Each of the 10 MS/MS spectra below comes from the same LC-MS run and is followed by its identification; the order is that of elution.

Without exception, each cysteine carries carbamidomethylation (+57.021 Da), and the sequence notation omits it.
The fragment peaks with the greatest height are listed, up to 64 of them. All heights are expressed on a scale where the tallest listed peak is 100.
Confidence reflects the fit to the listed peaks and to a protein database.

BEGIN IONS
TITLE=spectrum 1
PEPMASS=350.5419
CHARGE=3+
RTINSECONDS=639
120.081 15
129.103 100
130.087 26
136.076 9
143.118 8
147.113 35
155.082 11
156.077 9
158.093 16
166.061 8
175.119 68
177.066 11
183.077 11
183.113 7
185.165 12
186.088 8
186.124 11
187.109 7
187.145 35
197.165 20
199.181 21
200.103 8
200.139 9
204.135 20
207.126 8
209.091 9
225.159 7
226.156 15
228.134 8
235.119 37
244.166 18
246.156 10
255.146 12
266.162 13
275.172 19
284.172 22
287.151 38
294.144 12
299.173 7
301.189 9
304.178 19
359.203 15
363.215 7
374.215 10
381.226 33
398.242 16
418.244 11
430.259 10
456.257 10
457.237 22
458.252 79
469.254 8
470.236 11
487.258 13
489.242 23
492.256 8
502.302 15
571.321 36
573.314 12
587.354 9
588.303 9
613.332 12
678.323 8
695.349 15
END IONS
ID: KILGQEPHK, highly likely
Bonds covered: 4 of 8
Neutral mass: 1048.604 Da
Peak annotations:
y1+	147.113
y2+	284.172
y3+	381.226
y6+	695.349
y1-H2O+	129.103
y1-NH3+	130.087
y2-H2O+	266.162
y3-H2O+	363.215
y4-H2O+	492.256
y6-NH3+	678.323
b2-NH3+	225.159

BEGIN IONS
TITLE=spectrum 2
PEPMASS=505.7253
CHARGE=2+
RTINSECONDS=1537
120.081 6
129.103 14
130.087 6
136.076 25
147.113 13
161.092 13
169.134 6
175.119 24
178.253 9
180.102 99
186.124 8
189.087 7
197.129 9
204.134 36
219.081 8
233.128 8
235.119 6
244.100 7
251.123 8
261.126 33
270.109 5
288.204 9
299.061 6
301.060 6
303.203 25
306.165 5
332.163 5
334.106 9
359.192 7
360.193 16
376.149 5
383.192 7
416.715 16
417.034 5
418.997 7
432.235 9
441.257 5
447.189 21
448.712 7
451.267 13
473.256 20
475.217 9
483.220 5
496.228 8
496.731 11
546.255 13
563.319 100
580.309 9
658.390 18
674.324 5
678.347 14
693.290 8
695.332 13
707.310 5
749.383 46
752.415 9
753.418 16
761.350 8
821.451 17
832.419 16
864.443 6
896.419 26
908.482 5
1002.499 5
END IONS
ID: EGEDEYIR, highly likely
Bonds covered: 5 of 7
Neutral mass: 1009.436 Da
Peak annotations:
y1+	175.119
y2+	288.204
y3+	451.267
y4+	580.309
y5+	695.332
Y immonium	136.076
Further peaks fit a co-eluting peptide: IM[Oxidation]ADPYVGK, charge 2, m/z 505.25; its peaks: y1+ 147.113, y2+ 204.134, b2+ 261.126, y3+ 303.203, b3+ 332.163, b4+ 447.189, y5+ 563.319, y6+ 678.347, b6+ 707.310, y7+ 749.383, y8+ 896.419

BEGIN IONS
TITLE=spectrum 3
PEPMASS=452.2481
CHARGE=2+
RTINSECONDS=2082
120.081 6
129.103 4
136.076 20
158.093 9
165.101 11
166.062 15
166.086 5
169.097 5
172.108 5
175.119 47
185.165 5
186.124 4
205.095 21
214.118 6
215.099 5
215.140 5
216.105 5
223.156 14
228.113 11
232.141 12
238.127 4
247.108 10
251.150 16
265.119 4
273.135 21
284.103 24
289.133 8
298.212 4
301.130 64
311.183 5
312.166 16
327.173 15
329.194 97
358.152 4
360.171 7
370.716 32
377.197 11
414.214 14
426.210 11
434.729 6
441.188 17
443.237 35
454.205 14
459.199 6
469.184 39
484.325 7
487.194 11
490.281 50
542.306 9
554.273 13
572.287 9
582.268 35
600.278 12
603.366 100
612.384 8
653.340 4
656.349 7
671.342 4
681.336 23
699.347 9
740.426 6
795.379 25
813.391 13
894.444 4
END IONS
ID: YHLLAMR, almost certain
Bonds covered: 5 of 6
Neutral mass: 902.482 Da
Peak annotations:
y1+	175.119
y3+	377.197
y4+	490.281
y5+	603.366
y6+	740.426
y6++	370.716
b2+	301.130
b3+	414.214
y1-NH3+	158.093
y2-NH3+	289.133
y3-NH3+	360.171
a2+	273.135
p-H2O++	443.237
HL-CO internal	223.156
HL internal	251.150
LLA internal	298.212
Y immonium	136.076
Further peaks fit a co-eluting peptide: EGYHLVNVNPGR, charge 3, m/z 452.23; its peaks: y2+ 232.141, y3+ 329.194, b4+ 487.194, y5+ 542.306, b5+ 600.278, y6+ 656.349, b6+ 699.347, b7+ 813.391

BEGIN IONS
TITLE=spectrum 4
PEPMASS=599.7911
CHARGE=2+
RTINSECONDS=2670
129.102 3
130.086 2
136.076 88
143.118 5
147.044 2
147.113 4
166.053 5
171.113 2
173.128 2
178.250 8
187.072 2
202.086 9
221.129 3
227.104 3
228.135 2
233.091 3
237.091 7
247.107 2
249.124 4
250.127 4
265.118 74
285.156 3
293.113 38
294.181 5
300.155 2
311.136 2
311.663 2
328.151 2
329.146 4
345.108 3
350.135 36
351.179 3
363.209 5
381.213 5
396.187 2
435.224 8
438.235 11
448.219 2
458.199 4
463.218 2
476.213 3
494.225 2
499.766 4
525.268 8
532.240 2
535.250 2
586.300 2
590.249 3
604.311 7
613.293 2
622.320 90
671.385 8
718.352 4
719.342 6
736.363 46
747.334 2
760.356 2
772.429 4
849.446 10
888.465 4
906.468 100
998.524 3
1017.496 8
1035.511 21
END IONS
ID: YEGLNPSGSFK, almost certain
Bonds covered: 10 of 10
Neutral mass: 1197.568 Da
Peak annotations:
y1+	147.113
y2+	294.181
y3+	381.213
y4+	438.235
y5+	525.268
y6+	622.320
y6++	311.663
y7+	736.363
y8+	849.446
y9+	906.468
y10+	1035.511
b2+	293.113
b3+	350.135
b4+	463.218
y1-H2O+	129.102
y1-NH3+	130.086
y6-H2O+	604.311
y7-H2O+	718.352
y7-NH3+	719.342
y9-H2O+	888.465
y10-H2O+	1017.496
a2+	265.118
a4+	435.224
GL-CO internal	143.118
GL internal	171.113
EG internal	187.072
LN internal	228.135
GLN internal	285.156
EGL internal	300.155
PSGS internal	329.146
PSGSF internal	476.213
Y immonium	136.076

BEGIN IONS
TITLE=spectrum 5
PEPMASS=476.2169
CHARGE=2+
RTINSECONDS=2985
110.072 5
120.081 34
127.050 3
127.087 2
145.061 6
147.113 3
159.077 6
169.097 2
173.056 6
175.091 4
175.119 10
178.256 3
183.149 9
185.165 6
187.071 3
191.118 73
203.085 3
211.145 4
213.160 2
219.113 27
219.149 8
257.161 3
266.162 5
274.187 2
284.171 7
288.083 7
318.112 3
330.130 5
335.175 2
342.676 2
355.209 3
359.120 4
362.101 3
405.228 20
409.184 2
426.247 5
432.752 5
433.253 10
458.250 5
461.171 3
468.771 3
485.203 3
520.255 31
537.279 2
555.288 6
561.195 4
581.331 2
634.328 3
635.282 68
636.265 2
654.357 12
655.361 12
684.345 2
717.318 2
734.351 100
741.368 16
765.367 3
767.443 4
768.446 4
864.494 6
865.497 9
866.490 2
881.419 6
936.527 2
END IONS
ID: DAMDAIGMK, highly likely
Bonds covered: 4 of 8
Neutral mass: 950.419 Da
Peak annotations:
y1+	147.113
y3+	335.175
y6+	634.328
y7+	765.367
b2+	187.071
b3+	318.112
a2+	159.077
Further peaks fit a co-eluting peptide: AFVDDMVR, charge 2, m/z 476.73; its peaks: y1+ 175.119, b2+ 219.113, y2+ 274.187, y3+ 405.228, y4+ 520.255, y5+ 635.282, y6+ 734.351, y7+ 881.419

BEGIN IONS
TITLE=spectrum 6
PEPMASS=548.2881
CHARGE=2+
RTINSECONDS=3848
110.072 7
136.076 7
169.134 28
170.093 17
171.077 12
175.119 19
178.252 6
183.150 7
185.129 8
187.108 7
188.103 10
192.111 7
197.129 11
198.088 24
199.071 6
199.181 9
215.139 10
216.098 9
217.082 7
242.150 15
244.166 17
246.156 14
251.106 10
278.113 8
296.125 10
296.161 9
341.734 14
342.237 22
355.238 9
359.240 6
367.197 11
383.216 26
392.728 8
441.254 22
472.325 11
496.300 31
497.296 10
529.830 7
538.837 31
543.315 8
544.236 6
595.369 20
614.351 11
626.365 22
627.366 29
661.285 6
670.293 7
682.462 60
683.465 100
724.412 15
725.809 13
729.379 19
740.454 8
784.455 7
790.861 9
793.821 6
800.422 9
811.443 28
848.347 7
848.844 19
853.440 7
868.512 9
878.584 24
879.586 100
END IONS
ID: [Gln->pyro-Glu]-QALADAGLEPK, highly likely
Bonds covered: 5 of 10
Neutral mass: 1094.562 Da
Peak annotations:
y2+	244.166
y5+	543.315
y6+	614.351
y7+	729.379
y8+	800.422
b3+	296.161
b4+	367.197
Further peaks fit a co-eluting peptide: IQYSHYGRPDYAEMDVSEVIHAR, charge 5, m/z 548.06; its peaks: y1+ 175.119, b2+ 242.150, y2+ 246.156, y3+ 383.216, y4+ 496.300, y5+ 595.369, y6+ 724.412, y7+ 811.443

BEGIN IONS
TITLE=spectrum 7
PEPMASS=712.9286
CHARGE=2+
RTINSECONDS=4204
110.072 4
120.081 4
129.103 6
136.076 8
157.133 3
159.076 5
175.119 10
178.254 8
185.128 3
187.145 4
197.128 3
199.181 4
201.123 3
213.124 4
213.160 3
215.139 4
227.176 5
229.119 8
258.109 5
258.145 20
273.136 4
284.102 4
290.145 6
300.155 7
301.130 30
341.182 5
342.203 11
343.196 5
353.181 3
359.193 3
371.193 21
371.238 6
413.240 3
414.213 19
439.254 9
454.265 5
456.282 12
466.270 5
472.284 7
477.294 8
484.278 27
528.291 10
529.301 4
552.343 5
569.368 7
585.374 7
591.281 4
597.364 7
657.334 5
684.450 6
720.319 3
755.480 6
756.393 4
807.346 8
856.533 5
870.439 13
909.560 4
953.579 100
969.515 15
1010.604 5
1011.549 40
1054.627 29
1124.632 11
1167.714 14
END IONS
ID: TGVLTPTAVLTPVR, almost certain
Bonds covered: 10 of 13
Neutral mass: 1423.843 Da
Peak annotations:
y1+	175.119
y3+	371.238
y5+	585.374
y6+	684.450
y7+	755.480
y8+	856.533
y9++	477.294
y11+	1167.714
b2+	159.076
b3+	258.145
b5+	472.284
b10+	953.579
b11+	1054.627
b5-H2O+	454.265
TPT internal	300.155
TPTA internal	371.193
LTPT internal	413.240

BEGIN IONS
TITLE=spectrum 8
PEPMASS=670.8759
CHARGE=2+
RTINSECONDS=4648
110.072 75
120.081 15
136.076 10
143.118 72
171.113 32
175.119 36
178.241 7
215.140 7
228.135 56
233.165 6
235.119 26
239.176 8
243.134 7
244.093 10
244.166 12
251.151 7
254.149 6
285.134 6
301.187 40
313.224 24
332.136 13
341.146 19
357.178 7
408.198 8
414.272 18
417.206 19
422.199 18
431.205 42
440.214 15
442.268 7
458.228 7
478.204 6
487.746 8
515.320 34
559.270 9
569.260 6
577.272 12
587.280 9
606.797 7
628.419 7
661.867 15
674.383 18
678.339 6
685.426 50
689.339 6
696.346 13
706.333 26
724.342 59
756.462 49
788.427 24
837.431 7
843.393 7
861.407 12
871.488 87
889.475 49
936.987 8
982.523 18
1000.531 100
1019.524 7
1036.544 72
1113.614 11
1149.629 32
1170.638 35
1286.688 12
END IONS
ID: GLGLEDAGITLGPK, almost certain
Bonds covered: 10 of 13
Neutral mass: 1339.737 Da
Peak annotations:
y2+	244.166
y3+	301.187
y4+	414.272
y5+	515.320
y7+	685.426
y8+	756.462
y9+	871.488
y10+	1000.531
y11+	1113.614
y12+	1170.638
b2+	171.113
b3+	228.135
y10-H2O+	982.523
a2+	143.118
p-H2O++	661.867
IT internal	215.140
LE internal	243.134
DAG internal	244.093
DAGI internal	357.178
Further peaks fit a co-eluting peptide: HPDQVFHLFTNGTLIDR, charge 3, m/z 670.68; its peaks: y1+ 175.119, b2+ 235.119, b4+ 478.204, b5+ 577.272, y6+ 674.383, b6+ 724.342, y7+ 788.427, b7+ 861.407, y8+ 889.475, y9+ 1036.544, y10+ 1149.629, y11+ 1286.688

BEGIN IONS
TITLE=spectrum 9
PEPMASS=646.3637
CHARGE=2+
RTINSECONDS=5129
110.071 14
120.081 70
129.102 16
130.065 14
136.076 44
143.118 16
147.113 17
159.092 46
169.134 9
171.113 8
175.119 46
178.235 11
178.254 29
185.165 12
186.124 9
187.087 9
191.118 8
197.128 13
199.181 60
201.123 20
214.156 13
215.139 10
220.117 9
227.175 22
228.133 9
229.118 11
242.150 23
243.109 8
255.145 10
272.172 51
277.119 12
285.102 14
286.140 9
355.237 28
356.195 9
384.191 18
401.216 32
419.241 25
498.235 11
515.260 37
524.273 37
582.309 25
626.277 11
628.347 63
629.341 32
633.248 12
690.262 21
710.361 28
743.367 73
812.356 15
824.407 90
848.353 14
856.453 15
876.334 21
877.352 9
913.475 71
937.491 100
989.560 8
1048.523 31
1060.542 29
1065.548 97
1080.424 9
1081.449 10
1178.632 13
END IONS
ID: LLQLNQYFPR, almost certain
Bonds covered: 9 of 9
Neutral mass: 1290.713 Da
Peak annotations:
y1+	175.119
y2+	272.172
y3+	419.241
y4+	582.309
y5+	710.361
y6+	824.407
y7+	937.491
y8+	1065.548
y9+	1178.632
b2+	227.175
b3+	355.237
y2-NH3+	255.145
y8-NH3+	1048.523
b7-NH3+	856.453
a2+	199.181
LQ-CO internal	214.156
LN internal	228.133
LQ internal	242.150
NQ internal	243.109
QLN internal	356.195
F immonium	120.081
Y immonium	136.076
Further peaks fit a co-eluting peptide: M[Oxidation]HGYQGWFGLDINPER, charge 3, m/z 645.97; its peaks: b2+ 285.102, y3+ 401.216, y4+ 515.260, y5+ 628.347, b5+ 633.248, b6+ 690.262, y6+ 743.367, y8+ 913.475, y9+ 1060.542

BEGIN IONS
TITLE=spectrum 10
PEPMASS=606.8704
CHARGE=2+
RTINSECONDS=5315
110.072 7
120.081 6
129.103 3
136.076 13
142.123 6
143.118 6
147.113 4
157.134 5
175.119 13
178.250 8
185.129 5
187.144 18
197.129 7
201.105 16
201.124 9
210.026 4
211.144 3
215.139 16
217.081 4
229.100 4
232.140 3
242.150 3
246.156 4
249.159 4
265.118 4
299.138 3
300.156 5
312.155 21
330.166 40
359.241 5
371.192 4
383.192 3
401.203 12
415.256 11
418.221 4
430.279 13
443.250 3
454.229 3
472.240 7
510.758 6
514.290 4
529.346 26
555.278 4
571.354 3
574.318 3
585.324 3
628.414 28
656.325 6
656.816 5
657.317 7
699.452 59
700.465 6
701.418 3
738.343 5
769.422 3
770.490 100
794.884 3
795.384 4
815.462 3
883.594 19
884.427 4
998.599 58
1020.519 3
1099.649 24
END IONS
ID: ITDIAAVVALAR, almost certain
Bonds covered: 11 of 11
Neutral mass: 1211.726 Da
Peak annotations:
y1+	175.119
y2+	246.156
y3+	359.241
y4+	430.279
y5+	529.346
y6+	628.414
y7+	699.452
y8+	770.490
y10+	998.599
y11+	1099.649
b2+	215.139
b3+	330.166
b4+	443.250
b5+	514.290
b6+	585.324
b2-H2O+	197.129
b3-H2O+	312.155
a2+	187.144
a4+	415.256
IA-CO internal	157.134
IA internal	185.129
TD internal	217.081
AAV internal	242.150
DIA internal	300.156
DIAA internal	371.192
TDIA internal	401.203

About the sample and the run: This sample is of Moorella thermoacetica ATCC 39073 origin. The sample: strain: ATCC 39073. Proteins were digested with trypsin. Which instrument and fragmentation? Orbitrap Fusion Lumos and HCD.